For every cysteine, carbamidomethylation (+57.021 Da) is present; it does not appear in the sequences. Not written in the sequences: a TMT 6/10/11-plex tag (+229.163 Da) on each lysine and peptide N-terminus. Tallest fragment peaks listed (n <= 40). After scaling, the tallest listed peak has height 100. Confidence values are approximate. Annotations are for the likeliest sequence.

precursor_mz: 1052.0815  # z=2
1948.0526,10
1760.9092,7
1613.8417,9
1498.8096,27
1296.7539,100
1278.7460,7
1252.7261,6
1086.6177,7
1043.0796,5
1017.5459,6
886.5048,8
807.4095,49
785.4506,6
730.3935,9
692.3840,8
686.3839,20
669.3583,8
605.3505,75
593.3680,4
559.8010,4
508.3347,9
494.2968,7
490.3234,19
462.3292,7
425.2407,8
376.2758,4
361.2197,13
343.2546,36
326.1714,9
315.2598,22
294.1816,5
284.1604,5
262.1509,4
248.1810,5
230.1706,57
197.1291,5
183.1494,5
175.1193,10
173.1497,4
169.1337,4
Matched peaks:
- y1 +R, 175.12
- y2 +S, 262.15
- y3 +V, 361.22
- y6 +PVE, 686.38
- y7 +V, 785.45
- y8 +T, 886.50
- y10 +TV, 1086.62
- y12 +PI, 1296.75
- y14 +SD, 1498.81
- y15 +D, 1613.84
- y16 +F, 1760.91
- b1 +L, 343.25
- b2 +F, 490.32
- b3 +D, 605.35
- b4 +S, 692.38
- b5 +D, 807.41
- b7 +PI, 1017.55
- y6-NH3, 669.36
- y12-H2O, 1278.75
- a1, 315.26
- a2, 462.33
- prec-H2O++, 1043.08
- internal VP-CO, 169.13
- internal VP, 197.13
- internal DPI, 326.17
- internal VPVE, 425.24
- whole tag, 230.17
Ranked matches: {"LFDSDPITVTVPVEVSR": "99%"}
Elemental formula: C92[13C]4H156N21[15N]O30; Mass error: +1.1 ppm; Intensity explained: 88%; Bond coverage: 12 of 16; Taxon: Homo sapiens; Neutral mass: 2102.148 Da

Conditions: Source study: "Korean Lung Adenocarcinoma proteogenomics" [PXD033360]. Sample: Homo sapiens. The sample: material: lung tissue; clinical group: never-smoker lung adenocarcinoma without EGFR or ALK alteration; extract: tryptic peptides, high-pH reversed-phase fraction, global proteome; fraction: 19. Enzymatic digestion was performed using trypsin. Run on Q Exactive, fragmented with HCD.